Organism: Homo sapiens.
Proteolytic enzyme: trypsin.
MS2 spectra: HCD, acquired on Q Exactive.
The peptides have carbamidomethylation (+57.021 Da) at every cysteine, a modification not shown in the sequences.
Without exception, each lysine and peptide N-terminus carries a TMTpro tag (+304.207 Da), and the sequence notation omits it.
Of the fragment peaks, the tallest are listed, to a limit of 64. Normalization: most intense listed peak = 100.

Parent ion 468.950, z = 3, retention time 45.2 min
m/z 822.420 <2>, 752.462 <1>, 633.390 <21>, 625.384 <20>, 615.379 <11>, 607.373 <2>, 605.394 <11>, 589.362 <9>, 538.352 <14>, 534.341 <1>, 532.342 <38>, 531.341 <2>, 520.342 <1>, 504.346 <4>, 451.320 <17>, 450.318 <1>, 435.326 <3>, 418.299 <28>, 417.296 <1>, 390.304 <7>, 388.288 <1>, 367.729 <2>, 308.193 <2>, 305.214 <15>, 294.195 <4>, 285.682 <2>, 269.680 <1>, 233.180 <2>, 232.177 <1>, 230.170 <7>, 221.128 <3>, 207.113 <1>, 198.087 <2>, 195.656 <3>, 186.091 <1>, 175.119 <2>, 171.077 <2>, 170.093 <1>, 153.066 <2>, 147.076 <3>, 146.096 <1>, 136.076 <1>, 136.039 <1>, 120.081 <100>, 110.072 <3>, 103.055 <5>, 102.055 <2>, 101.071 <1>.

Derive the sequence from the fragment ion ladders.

The uncharged mass of the precursor at m/z 468.950 (3+) is 1403.828 Da.

y-ion series, C-terminus onward, starting at 19.018 (water plus a proton):
y1 451.320: +432.302 = K(+304.21)
y2 538.352: +87.032 = S
y3 625.384: +87.032 = S
Gap from the last y ion to MH+: 779.45 = a gap (residues unknown)

The b series is read from the N-terminus and starts from a proton (1.007):
b1 418.299: +417.292 = L/I with the terminal +304.21
b2 532.342: +114.043 = N
b3 633.390: +101.048 = T

Across the two ladders, b 633.390 to the complement of y 625.384: 147.07 = F

The peptide in the match is LNTFSSK, at 1403.827 Da by calculation. The masses do not tell L from I, so that choice is not read from the ladders.

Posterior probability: 0.99
Fragment matches:
imm. F	120.081
y2 2+	269.680
intact tag	305.214
a1	390.304
b1	418.299
y1	451.320
a2	504.346
y2-H2O	520.342
b2	532.342
y2	538.352
a3	605.394
y3-H2O	607.373
b3-H2O	615.379
y3	625.384
b3	633.390